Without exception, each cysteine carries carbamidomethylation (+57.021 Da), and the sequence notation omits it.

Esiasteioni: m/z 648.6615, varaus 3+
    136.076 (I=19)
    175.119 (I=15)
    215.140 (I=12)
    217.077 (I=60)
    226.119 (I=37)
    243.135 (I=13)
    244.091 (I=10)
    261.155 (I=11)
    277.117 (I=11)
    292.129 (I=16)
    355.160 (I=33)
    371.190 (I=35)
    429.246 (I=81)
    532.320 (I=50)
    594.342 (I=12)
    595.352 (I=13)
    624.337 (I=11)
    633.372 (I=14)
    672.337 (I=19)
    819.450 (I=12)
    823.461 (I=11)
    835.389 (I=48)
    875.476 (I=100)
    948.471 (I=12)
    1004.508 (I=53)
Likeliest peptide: IEQIGTPQELYNEPANK (0.90)
Modifications: none
Molecular formula: C85H134N22O30
Calculated monoisotopic mass: 1942.9636 Da
Bonds covered: 7 of 16
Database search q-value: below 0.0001
Source protein: Sn-glycerol-3-phosphate ABC transporter ATP-binding protein UgpC (ugpC, A0AAX1K3J9)
Protein positions: 224-240
Stretches of unproven order: I1-E2, I4-E9, N12-E13, P14-A15, N16-K17
Peak identities: 136.076 is imm Y | 215.140 is a2 | 243.135 is b2 | 261.155 is y2 | 355.160 is int(PQE) | 371.190 is b3 | 429.246 is y4 | 624.337 is b6-H2O | 672.337 is y6 | 835.389 is y7 | 948.471 is y8
Further peaks fit a co-eluting peptide: SGFEGGQTPLFR/2 at m/z 648.32, with 175.119 is y1 | 292.129 is b3 | 532.320 is y4 | 633.372 is y5 | 875.476 is y8 | 1004.508 is y9

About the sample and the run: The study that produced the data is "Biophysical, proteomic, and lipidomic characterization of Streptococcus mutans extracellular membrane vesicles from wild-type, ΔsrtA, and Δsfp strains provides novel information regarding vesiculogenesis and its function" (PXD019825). Sample organism: Streptococcus mutans serotype C. Experimental condition: material: cytoplasmic membrane; medium: Terleckyj defined medium; genotype: sfp deletion. enzyme=trypsin. What were the spectra measured on? Q Exactive HF.